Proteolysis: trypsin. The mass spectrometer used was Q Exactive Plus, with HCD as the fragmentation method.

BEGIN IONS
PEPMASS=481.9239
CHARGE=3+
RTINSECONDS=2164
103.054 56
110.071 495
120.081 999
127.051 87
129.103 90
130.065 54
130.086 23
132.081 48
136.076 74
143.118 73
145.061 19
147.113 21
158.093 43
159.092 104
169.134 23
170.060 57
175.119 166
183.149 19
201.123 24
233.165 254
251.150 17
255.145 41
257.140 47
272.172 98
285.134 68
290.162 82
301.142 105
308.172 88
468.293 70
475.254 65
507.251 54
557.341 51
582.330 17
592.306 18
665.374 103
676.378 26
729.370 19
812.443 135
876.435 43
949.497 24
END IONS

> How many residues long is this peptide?
Number of residues: 12.

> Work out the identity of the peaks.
{"imm. H": 110.071, "imm. F": 120.081, "y1-NH3": 158.093, "y1": 175.119, "a2": 233.165, "int. IH": 251.150, "y2-NH3": 255.145, "int. HF-CO": 257.140, "y2": 272.172, "int. HF": 285.134, "int. GIH": 308.172, "y4": 468.293, "y8-CH4SO++": 475.254, "y8++": 507.251, "y5": 582.330, "y10++": 592.306, "y6-CH4SO": 665.374, "y6": 729.370, "y7-CH4SO": 812.443, "y7": 876.435, "y8-CH4SO": 949.497}

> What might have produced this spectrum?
{"FIGIHFM(ox)NPVPR": 0.99}

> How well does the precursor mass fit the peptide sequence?
Theoretical m/z 481.9237; mass error +0.4 ppm.

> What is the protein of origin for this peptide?
3-hydroxybutyryl-CoA dehydrogenase (hbdA, A0A9W6GQT8, Methylocystis echinoides), residues 217 to 228 (shared; other genes: 2).

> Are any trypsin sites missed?
No.